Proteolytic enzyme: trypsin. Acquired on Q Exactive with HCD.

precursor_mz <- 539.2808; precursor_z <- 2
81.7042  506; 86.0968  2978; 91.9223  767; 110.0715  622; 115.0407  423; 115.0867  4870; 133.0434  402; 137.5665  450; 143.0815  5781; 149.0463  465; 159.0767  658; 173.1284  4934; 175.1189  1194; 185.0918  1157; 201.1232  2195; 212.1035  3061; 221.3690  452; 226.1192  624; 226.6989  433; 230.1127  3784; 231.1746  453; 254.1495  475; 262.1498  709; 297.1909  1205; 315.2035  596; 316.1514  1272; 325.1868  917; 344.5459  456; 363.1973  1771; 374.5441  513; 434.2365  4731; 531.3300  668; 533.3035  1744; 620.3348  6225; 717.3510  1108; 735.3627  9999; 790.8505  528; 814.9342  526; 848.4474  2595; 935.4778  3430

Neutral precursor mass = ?
The value is 1076.547 Da, the product of (m/z − 1.00728) and 2.

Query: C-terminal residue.
It is arginine (R).

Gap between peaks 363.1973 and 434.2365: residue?
Observed difference: 71.0392. Matching residue: alanine (A). Residue mass: 71.0371.

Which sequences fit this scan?
AASLDSVATSR
Assignment confidence: 0.99

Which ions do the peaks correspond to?
y1: 175.1189
y2: 262.1498
y3: 363.1973
y4: 434.2365
y5: 533.3035
y6: 620.3348
y7: 735.3627
y8: 848.4474
y9: 935.4778
b2: 143.0815
b3: 230.1127
y7-H2O: 717.3510
b3-H2O: 212.1035
b4-H2O: 325.1868
a2: 115.0867
int(AS): 159.0767
int(SL-CO): 173.1284
int(SL): 201.1232
int(SLD): 316.1514
immonium L/I: 86.0968

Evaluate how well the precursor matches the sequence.
Calculation gives m/z 539.2804, hence an error of +0.8 ppm.

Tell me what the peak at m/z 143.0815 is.
It is b2 at m/z 143.0815: the first 2 residues (AA), charge 1+.